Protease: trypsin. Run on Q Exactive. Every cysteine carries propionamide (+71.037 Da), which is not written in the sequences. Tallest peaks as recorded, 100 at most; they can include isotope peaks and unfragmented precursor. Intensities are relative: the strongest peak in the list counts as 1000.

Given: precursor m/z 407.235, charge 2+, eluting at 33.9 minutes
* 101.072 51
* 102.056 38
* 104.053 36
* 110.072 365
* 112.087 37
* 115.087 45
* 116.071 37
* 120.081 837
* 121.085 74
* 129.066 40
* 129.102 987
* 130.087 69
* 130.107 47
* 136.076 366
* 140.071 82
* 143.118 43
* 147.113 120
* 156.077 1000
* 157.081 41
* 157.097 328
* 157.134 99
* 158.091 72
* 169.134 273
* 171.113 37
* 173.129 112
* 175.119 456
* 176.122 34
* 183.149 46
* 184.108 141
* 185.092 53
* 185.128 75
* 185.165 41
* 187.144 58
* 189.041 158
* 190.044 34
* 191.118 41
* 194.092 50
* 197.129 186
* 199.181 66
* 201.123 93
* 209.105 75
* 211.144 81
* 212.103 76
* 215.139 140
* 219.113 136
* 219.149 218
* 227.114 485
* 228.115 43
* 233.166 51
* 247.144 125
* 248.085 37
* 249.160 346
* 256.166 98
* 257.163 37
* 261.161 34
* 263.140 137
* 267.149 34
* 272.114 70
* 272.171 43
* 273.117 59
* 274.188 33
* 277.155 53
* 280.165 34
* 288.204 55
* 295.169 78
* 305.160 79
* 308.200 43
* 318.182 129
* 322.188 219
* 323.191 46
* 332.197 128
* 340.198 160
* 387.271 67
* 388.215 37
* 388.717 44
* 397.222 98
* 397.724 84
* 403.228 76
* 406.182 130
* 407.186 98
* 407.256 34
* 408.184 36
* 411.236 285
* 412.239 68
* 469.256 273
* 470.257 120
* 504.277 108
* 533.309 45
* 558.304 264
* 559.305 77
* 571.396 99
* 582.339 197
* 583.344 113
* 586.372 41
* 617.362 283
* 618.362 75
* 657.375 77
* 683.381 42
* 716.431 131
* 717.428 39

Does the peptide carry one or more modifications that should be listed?
No modifications to list.

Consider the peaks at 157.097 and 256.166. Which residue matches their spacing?
A residue mass of 99.068, that of valine (V), matches the observed gap of 99.069.

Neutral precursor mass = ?
Result 812.455 Da; calc: (m/z − 1.00728) × 2.

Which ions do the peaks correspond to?
156.08,y1 +H
227.11,y2 +A
340.20,y3 +L
411.24,y4 +A
558.30,y5 +F
657.38,y6 +V
157.10,b2 +GV
256.17,b3 +V
209.11,y2-H2O
322.19,y3-H2O
129.10,a2
318.18,internal VFA
332.20,internal FAL
110.07,Imm-H
120.08,Imm-F
121.09,Imm-F isotope
130.11,a2 isotope
157.08,y1 isotope
228.12,y2 isotope
323.19,y3-H2O isotope
412.24,y4 isotope
559.31,y5 isotope

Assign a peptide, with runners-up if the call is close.
#1 GVVFALAH	0.98

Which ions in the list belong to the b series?
b2 and b3.

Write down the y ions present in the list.
y1, y2, y3, y4, y5 and y6.

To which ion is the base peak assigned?
It is y1 at m/z 156.077: the last residue (H), charge 1+.

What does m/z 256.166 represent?
The annotation at m/z 256.166 is b3, which stands for the first 3 residues (GVV), charge 1+.